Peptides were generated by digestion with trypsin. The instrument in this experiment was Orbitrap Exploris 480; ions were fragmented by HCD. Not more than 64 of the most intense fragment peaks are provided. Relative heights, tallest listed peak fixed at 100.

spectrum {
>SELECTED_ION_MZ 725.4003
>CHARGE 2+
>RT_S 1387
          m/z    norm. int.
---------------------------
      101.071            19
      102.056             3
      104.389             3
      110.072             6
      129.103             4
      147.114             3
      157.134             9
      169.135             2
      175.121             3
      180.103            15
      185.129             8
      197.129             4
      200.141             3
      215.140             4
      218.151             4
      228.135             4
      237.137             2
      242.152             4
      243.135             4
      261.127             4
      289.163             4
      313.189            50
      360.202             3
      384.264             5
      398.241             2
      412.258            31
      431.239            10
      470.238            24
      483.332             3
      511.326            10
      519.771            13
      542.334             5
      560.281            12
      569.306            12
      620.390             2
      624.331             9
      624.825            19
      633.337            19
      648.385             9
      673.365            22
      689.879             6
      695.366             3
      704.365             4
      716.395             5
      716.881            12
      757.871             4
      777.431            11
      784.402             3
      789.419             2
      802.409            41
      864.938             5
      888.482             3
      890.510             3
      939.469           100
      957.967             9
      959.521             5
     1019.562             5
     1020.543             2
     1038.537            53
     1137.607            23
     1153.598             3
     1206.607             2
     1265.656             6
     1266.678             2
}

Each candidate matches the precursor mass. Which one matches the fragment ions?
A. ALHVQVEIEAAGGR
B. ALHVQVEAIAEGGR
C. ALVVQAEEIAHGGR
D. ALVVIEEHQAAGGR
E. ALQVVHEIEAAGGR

Answer: E

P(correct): 99%
Peaks accounted for: imm Q (101.071), imm E (102.056), imm H (110.072), a2 (157.134), y1 (175.121), b2 (185.129), int QV-CO (200.141), int EI-CO (215.140), int QV (228.135), int VH (237.137), int LQ (242.152), int EI (243.135), y3 (289.163), b3 (313.189), y4 (360.202), a4 (384.264), b4 (412.258), y5 (431.239), y9++ (470.238), a5 (483.332), b5 (511.326), y10++ (519.771), y6 (560.281), y11++ (569.306), a6 (620.390), y12-H2O++ (624.331), y12-NH3++ (624.825), y12++ (633.337), b6 (648.385), y7 (673.365), y13++ (689.879), precursor-H2O++ (716.395), precursor-NH3++ (716.881), b7 (777.431), y8-H2O (784.402), y8 (802.409), b8 (890.510), y9 (939.469), b9 (1019.562), y10 (1038.537), y11 (1137.607), y12 (1265.656)
Likely interfering peptide: LM(ox)GETLTEMGHAVNSEAAVAK (3+), giving y1 (147.114), y2 (218.151), b2 (261.127), y8 (789.419), y9 (888.482), y10 (959.521), y12 (1153.598)